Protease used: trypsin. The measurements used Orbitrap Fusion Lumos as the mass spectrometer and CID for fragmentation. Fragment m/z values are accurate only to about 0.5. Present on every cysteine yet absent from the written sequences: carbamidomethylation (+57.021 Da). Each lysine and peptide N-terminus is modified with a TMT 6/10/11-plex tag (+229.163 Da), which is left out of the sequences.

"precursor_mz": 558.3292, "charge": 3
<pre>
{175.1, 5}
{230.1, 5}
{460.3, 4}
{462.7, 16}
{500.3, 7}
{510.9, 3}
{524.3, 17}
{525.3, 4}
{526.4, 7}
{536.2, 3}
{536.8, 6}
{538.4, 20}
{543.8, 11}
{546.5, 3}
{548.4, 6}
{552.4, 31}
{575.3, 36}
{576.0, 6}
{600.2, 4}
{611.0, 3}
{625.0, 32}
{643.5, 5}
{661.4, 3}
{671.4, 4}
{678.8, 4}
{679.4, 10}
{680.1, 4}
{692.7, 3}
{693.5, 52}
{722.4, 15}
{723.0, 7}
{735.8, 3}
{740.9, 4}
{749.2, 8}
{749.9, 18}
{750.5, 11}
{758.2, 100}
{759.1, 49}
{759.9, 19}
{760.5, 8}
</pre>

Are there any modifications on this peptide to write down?
Modifications to report: none.

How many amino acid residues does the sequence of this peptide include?
The peptide has 11 residues.

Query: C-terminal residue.
Arginine, i.e. R.

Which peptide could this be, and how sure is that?
SASSKTEVHIR (firm, 99%)

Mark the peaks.
  175.1 y1
  524.3 y4
  643.5 y9(2+)
  460.3 b5(2+)
  510.9 b6(2+)
  575.3 b7(2+)
  625.0 b8(2+)
  693.5 b9(2+)
  462.7 b9(3+)
  749.9 b10(2+)
  552.4 prec-H2O(3+)
  525.3 y4 isotope

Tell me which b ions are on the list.
b5, b6, b7, b8, b9 and b10.

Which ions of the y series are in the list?
y1, y4 and y9.

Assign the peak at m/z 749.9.
The peak at m/z 749.9 is the ion b10(2+), which here means the first 10 residues (SASSKTEVHI), charge 2+.